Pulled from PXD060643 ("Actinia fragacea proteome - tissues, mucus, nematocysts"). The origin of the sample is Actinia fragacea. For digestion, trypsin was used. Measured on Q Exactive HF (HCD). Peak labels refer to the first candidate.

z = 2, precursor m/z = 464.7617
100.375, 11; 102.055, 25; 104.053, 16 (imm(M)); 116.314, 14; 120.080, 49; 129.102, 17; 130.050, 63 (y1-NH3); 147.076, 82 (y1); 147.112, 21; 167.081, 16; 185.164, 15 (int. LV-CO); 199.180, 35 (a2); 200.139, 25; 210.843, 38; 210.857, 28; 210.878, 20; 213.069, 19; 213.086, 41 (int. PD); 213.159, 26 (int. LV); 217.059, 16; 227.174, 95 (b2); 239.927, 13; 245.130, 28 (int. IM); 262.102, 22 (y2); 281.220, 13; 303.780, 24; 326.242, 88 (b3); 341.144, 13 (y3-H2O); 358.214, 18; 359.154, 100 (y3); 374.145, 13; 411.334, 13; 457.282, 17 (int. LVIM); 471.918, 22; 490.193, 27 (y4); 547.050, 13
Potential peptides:
1. ILVIMPDQ: 99%
Mods: none; Elemental formula: C42H73N9O12S; Theoretical neutral mass: 927.5099 Da; Precursor mass error: -1.2 ppm; Share of listed intensity explained: 61%; Backbone bonds with an ion: 6 of 7; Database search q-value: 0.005; Protein: Uncharacterized protein LOC116306312 (LOC116306312, A0A6P8J3P4); Stretches of unproven order: none